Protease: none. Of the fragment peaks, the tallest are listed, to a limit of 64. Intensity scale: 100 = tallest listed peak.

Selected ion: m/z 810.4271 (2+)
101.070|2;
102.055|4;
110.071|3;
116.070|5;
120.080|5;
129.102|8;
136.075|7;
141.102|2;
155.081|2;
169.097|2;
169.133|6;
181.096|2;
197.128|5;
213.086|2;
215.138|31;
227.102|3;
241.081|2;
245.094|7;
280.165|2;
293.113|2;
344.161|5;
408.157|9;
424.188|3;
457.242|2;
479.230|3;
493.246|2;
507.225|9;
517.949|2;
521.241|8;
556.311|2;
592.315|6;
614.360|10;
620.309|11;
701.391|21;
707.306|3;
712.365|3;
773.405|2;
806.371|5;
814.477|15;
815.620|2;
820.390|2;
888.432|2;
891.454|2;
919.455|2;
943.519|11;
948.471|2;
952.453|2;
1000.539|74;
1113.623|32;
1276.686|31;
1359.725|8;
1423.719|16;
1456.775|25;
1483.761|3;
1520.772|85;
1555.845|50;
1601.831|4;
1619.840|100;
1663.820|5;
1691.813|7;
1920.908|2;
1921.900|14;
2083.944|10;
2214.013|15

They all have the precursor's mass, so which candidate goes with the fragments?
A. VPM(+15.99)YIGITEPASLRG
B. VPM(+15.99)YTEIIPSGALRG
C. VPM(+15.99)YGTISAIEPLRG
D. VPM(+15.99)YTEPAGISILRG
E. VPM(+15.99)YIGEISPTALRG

Candidate E: VPM(+15.99)YIGEISPTALRG.

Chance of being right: 99%
What each peak is: 1619.840 precursor, 1520.772 y14, 1000.539 y10, 1113.623 y11, 1276.686 y12, 1456.775 y14-CH4SO, 701.391 y7, 1423.719 y13, 814.477 y8, 943.519 y9, 620.309 b5, 614.360 y6, 507.225 b4, 408.157 int. PM(+15.99)Y, 1359.725 y13-CH4SO, 521.241 int. PM(+15.99)YI, 245.094 int. PM(+15.99), 136.075 imm(Y), 592.315 a5, 169.133 a2, 197.128 b2, 344.161 b3, 806.371 b7, 102.055 imm(E), 479.230 a4, 707.306 int. PM(+15.99)YIGE, 712.365 y13++, 424.188 int. M(+15.99)YI, 556.311 b5-CH4SO, 280.165 b3-CH4SO, 919.455 b8